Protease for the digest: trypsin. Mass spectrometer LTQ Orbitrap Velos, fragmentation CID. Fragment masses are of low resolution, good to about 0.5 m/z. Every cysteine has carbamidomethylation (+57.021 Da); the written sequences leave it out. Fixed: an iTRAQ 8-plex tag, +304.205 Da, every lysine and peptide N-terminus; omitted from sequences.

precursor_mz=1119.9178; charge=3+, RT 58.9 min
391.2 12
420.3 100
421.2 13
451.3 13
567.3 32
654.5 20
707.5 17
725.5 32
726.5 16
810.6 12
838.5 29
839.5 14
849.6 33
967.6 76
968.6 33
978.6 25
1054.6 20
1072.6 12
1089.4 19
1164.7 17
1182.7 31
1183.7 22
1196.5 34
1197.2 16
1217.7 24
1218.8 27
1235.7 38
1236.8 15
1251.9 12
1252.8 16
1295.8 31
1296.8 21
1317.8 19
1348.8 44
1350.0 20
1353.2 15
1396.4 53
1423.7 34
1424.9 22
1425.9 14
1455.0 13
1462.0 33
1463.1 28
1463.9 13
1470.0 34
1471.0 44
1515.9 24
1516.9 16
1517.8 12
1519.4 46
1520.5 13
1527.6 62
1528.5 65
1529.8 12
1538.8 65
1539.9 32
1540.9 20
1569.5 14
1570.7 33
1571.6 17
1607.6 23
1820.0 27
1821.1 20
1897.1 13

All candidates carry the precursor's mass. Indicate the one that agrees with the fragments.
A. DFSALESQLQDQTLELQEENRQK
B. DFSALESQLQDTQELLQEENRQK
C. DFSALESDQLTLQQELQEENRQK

B fits best.

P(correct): 99%
Matched peaks: b1 420.3, b1 M+1 421.2, y1 451.3, b2 567.3, b3 654.5, b4-H2O 707.5, b4 725.5, b4 M+1 726.5, b5 838.5, b5 M+1 839.5, y4 849.6, b6 967.6, b6 M+1 968.6, y5 978.6, b7 1054.6, b8-H2O 1164.7, b8 1182.7, b8 M+1 1183.7, y17^2+ 1196.5, y7-H2O 1217.7, y7-NH3 1218.8, y7 1235.7, y7 M+1 1236.8, y18-H2O^2+ 1251.9, b9 1295.8, b9 M+1 1296.8, y8 1348.8, y8 M+1 1350.0, y21^2+ 1396.4, b10 1423.7, b10 M+1 1424.9, y9 1462.0, y9 M+1 1463.1, y22^2+ 1470.0, b11 1538.8, b11 M+1 1539.9, y12 1820.0, y12 M+1 1821.1, b14 1897.1